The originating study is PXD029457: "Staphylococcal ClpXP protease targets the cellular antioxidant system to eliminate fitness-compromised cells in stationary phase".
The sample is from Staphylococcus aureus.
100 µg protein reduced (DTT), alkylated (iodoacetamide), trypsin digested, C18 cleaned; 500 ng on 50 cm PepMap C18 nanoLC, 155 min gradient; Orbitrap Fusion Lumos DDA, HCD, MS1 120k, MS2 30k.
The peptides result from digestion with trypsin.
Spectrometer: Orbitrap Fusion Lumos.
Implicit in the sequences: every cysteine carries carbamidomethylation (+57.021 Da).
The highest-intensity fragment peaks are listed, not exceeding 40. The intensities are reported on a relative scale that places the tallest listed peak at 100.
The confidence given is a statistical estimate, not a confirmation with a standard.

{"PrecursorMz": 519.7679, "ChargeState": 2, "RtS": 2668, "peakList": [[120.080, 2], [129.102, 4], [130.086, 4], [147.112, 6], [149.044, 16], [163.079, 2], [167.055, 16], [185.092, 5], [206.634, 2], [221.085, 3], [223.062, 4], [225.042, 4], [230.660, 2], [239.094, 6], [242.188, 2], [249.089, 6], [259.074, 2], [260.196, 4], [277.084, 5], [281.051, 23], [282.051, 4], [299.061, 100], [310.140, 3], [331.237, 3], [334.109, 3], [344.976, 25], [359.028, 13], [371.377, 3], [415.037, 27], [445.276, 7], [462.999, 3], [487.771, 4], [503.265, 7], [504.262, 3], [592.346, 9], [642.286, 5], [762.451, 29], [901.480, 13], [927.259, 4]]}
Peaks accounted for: y1 +K 147.112, y2 +I 260.196, y3 +A 331.237, y4 +N 445.276, y5 +F 592.346, y7 +GL 762.451, b2 +M(ox)E 277.084, b3 +G 334.109, y1-H2O 129.102, y1-NH3 130.086, y2-H2O 242.188, b2-H2O 259.074, a2 249.089, parent-CH4SO^2 487.771, F immonium 120.080
Match: M(ox)EGLFNAIK [99%]
Formula: C46H75N11O14S
Theoretical neutral mass: 1037.5216 Da
Precursor mass error: -0.3 ppm
Intensity explained: 24%
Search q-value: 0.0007